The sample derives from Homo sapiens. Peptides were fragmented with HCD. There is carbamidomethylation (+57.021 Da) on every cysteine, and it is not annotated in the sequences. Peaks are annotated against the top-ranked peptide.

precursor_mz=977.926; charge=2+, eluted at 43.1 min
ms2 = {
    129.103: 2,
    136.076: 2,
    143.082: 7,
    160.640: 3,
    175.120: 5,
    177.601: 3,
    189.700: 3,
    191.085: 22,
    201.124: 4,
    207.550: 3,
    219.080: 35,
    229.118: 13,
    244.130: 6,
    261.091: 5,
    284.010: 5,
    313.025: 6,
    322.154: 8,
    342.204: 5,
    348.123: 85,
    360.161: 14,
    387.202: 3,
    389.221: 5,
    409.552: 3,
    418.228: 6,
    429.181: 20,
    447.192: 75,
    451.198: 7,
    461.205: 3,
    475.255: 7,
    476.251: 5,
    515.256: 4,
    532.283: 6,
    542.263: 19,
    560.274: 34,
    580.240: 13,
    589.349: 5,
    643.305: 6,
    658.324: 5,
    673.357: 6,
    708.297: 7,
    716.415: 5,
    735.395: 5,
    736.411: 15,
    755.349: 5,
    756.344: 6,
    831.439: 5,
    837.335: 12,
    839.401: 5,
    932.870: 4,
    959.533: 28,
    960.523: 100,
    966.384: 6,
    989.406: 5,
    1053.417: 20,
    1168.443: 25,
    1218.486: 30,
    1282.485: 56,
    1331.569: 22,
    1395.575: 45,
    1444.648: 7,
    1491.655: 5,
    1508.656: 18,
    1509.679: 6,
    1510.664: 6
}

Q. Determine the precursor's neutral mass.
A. (m/z − 1.00728) × 2 = 1953.837 Da.

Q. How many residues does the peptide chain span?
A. A total of 16 residues.

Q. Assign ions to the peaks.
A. 175.120 is y1, 322.154 is y2, 451.198 is y3, 580.240 is y4, 708.297 is y5, 837.335 is y6, 966.384 is y7, 1053.417 is y8, 1168.443 is y9, 1282.485 is y10, 1395.575 is y11, 1508.656 is y12, 219.080 is b2, 348.123 is b3, 447.192 is b4, 560.274 is b5, 673.357 is b6, 387.202 is y3-CH4SO, 1218.486 is y10-CH4SO, 1331.569 is y11-CH4SO, 1444.648 is y12-CH4SO, 429.181 is b4-H2O, 542.263 is b5-H2O, 191.085 is a2, 532.283 is a5, 201.124 is internal EV-CO, 229.118 is internal EV, 261.091 is internal ME, 342.204 is internal EVI, 360.161 is internal MEV

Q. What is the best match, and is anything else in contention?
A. SMEVILNDSEEQEEM(ox)R - 99%

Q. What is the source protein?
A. Protein transport protein Sec16B (SEC16B, Q96JE7), residues 310 to 325.